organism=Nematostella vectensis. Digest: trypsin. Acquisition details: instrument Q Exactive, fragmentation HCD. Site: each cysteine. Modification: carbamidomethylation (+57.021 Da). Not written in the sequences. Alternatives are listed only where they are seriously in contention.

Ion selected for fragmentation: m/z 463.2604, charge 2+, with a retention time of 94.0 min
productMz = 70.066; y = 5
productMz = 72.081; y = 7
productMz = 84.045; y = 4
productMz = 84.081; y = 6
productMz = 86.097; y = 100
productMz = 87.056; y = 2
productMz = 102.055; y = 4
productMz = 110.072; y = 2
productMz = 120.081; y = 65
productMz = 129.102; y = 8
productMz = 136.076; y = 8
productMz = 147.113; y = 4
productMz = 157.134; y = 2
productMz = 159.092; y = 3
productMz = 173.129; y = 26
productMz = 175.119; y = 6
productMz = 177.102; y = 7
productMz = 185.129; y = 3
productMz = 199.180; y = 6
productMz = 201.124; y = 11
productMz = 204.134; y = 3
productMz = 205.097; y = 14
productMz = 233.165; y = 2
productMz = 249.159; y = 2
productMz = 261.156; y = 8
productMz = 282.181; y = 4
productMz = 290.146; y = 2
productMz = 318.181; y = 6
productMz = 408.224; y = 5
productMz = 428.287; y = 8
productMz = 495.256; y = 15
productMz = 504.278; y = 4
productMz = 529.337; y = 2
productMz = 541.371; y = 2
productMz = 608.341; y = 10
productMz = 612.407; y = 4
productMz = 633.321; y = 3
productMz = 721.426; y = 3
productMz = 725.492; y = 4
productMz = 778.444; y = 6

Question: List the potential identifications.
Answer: FGLISFGGK (confident)

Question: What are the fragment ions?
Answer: 84.081 is imm K-NH3, 86.097 is imm L/I, 120.081 is imm F, 129.102 is y1-H2O, 147.113 is y1, 173.129 is internal-IS-CO, 177.102 is a2, 201.124 is internal-IS, 204.134 is y2, 205.097 is b2, 261.156 is y3, 318.181 is b3, 408.224 is y4, 495.256 is y5, 608.341 is y6, 721.426 is y7, 778.444 is y8

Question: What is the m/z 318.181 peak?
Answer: For m/z 318.181, the assignment is b3: the first 3 residues (FGL), charge 1+.

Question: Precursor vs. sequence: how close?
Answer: By calculation the m/z is 463.2607, which means an error of -0.7 ppm.

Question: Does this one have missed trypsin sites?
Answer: There are none.